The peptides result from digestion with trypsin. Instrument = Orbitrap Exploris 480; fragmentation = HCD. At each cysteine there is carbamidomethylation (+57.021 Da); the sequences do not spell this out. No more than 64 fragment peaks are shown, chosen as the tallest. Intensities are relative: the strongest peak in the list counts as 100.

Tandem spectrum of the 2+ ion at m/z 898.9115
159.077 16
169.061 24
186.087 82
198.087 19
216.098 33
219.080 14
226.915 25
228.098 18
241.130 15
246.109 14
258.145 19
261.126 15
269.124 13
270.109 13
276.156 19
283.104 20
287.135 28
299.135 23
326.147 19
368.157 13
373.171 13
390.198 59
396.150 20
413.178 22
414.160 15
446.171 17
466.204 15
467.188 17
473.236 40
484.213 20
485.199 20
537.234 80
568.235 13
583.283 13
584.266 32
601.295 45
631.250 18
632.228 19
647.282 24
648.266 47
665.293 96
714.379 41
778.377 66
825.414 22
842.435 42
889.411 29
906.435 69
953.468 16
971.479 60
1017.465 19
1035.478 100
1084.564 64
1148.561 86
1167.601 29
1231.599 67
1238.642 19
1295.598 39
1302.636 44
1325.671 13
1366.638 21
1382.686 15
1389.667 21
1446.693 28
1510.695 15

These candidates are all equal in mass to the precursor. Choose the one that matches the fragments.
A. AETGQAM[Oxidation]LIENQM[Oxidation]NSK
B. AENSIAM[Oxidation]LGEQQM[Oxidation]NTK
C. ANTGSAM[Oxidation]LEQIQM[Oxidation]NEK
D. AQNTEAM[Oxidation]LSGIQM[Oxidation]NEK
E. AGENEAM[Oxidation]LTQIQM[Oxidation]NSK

The answer is C, ANTGSAM[Oxidation]LEQIQM[Oxidation]NEK. Counting the matched b and y ions gives 0 for A, 0 for B, 13 for C, 5 for D and 0 for E.

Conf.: 0.99
Peak identities:
ion	m/z
internal TG	159.077
b2-NH3	169.061
b2	186.087
internal NT-H2O	198.087
internal NT	216.098
internal AM[Oxidation]	219.080
internal TGS-H2O	228.098
internal TGS	246.109
y2-H2O	258.145
internal M[Oxidation]L	261.126
b3-H2O	269.124
b3-NH3	270.109
y2	276.156
b3	287.135
b4-H2O	326.147
y3-NH3	373.171
y3	390.198
b5-H2O	413.178
b5-NH3	414.160
y4-CH4SO	473.236
b6-H2O	484.213
b6-NH3	485.199
y4	537.234
y5-CH4SO	601.295
b7-H2O	631.250
b7-NH3	632.228
y5-H2O	647.282
y5-NH3	648.266
y5	665.293
y6-CH4SO	714.379
y6	778.377
y7-CH4SO	842.435
y7-NH3	889.411
y7	906.435
y8-CH4SO	971.479
y8-H2O	1017.465
y8	1035.478
y9-CH4SO	1084.564
y9	1148.561
y10-CH4SO	1231.599
y10	1295.598
y11-CH4SO	1302.636
y11	1366.638
y12-CH4SO	1389.667
y13-CH4SO	1446.693
y13	1510.695